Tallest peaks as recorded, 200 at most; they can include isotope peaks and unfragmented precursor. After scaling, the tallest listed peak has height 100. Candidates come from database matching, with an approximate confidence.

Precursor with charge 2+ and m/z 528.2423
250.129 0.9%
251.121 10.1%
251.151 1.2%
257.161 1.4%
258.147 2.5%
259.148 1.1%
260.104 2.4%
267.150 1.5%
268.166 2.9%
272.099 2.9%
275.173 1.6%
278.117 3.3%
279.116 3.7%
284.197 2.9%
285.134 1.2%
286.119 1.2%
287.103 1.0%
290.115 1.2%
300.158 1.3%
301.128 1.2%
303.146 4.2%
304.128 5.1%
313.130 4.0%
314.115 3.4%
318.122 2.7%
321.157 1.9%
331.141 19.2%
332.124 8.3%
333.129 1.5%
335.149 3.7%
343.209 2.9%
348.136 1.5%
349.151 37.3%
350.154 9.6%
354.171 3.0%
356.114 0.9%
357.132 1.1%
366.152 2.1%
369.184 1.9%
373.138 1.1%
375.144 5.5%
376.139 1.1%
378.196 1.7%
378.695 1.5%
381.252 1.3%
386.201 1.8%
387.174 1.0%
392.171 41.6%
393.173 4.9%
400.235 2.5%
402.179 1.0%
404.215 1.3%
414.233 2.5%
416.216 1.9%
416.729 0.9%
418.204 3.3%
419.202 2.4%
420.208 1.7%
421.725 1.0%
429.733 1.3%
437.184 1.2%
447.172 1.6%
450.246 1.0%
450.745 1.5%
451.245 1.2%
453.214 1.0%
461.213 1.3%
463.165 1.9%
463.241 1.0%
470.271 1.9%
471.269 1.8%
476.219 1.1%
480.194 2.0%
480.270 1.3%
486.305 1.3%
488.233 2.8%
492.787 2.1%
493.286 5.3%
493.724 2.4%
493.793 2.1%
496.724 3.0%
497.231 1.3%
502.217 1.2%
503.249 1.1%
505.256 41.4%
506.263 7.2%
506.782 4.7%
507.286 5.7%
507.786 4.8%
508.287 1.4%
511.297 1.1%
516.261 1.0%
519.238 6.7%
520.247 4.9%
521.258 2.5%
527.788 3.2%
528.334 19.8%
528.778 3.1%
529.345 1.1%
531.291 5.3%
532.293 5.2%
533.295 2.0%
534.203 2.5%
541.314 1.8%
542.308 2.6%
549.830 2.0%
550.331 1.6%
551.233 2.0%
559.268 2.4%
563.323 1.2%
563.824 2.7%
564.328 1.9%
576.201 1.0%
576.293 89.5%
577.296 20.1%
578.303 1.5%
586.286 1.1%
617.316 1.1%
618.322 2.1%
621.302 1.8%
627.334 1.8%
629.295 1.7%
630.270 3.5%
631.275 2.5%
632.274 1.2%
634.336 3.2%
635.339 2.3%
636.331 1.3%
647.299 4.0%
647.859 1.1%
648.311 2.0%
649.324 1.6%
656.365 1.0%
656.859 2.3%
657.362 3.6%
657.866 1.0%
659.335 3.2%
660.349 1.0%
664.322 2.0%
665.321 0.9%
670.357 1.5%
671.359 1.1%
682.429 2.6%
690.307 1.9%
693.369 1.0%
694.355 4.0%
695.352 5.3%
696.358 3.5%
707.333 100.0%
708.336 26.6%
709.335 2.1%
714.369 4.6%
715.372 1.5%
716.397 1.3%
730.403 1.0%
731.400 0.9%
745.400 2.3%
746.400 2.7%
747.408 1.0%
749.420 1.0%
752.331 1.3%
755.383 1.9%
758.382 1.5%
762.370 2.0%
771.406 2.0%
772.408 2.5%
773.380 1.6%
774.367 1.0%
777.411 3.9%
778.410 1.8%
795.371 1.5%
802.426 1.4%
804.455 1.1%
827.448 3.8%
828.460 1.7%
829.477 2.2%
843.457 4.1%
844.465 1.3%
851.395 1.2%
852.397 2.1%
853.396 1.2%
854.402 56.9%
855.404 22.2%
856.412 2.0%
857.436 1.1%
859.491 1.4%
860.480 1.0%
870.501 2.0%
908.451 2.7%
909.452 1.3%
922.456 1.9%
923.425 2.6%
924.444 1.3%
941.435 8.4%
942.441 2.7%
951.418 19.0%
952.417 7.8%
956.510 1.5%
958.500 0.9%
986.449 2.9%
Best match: NSFMALGC[Carbamidomethyl]R 99%
Mass error: +1.2 ppm
Backbone bonds with an ion: 7 of 8
Protein match: D-alanine-D-alanine ligase family protein (MXAN_4097, Q1D4Z8)
Position in protein: 606-614
Precursor neutral mass: 1054.470 Da
Fragment matches: 335.15 y2; 392.17 y3; 505.26 y4; 576.29 y5; 707.33 y6; 354.17 y6(2+); 854.40 y7; 941.44 y8; 349.15 b3; 480.19 b4; 551.23 b5; 318.12 y2-17; 375.14 y3-17; 488.23 y4-17; 559.27 y5-17; 690.31 y6-17; 923.43 y8-18; 331.14 b3-18; 332.12 b3-17; 463.17 b4-17; 534.20 b5-17; 321.16 a3; 519.24 precursor-18(2+); 251.12 internal FM-28; 279.12 internal FM; 348.14 internal SFM-18; 350.15 internal FMA; 366.15 internal SFM; 402.18 internal ALGC[Carbamidomethyl]; 437.18 internal SFMA; 463.24 internal FMAL; 333.13 b3-17 iso1; 393.17 y3 iso1; 506.26 y4 iso1; 577.30 y5 iso1; 578.30 y5 iso2; 708.34 y6 iso1; 709.34 y6 iso2; 855.40 y7 iso1; 856.41 y7 iso2; 942.44 y8 iso1
Likely also present: FRDTPKPGILEGFQDEQK/4 at m/z 527.02, with 275.17 y2; 404.22 y3; 419.20 b3; 647.30 y5; 745.40 b6; 851.40 y7

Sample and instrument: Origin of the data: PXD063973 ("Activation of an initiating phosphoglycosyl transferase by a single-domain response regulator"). Taxonomy: Myxococcus xanthus DK 1622. Cells grown exponentially in 1% CTT broth; whole-cell SLS lysis, trypsin digest and DIA, or biotin labelling, streptavidin pull-down and on-bead digest with DDA; nanoLC C18, Orbitrap Exploris 480, HCD. Recorded for this sample: strain: DK1622 background; material: cells. Proteolytic enzyme: trypsin. Fragment spectra were generated by HCD and measured on Orbitrap Exploris 480.